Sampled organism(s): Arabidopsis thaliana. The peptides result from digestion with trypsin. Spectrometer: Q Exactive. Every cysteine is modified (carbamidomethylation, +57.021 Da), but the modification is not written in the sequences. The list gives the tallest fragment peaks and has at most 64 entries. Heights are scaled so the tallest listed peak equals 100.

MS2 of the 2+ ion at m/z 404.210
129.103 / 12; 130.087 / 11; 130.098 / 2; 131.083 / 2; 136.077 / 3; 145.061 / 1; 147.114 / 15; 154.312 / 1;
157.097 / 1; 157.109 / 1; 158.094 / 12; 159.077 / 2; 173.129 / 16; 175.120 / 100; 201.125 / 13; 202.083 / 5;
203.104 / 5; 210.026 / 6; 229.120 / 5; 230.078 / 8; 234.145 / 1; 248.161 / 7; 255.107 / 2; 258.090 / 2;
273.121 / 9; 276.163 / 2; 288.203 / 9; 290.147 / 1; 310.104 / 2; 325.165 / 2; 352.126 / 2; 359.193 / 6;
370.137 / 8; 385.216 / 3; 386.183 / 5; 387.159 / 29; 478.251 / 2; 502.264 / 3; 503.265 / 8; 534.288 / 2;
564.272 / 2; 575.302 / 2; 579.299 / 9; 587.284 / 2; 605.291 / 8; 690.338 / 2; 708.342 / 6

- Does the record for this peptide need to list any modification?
  No, none to report.

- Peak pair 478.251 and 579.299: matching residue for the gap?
  The residue matching the gap of 101.048 is threonine (T), residue mass 101.048.

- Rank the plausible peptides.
  1. VETTETK (very high)

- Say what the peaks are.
  129.103: y1-H2O | 130.087: y1-NH3 | 147.114: y1 | 201.125: a2 | 229.120: b2 | 248.161: y2 | 359.193: y3-H2O | 478.251: y4 | 579.299: y5 | 690.338: y6-H2O | 708.342: y6

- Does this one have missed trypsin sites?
  No site was missed.

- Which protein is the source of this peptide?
  Protein disulfide isomerase-like 1-4 (PDIL1-4, Q9FF55), residues 573 to 579; number of other genes with the same peptide: 1.

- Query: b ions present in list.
  b2.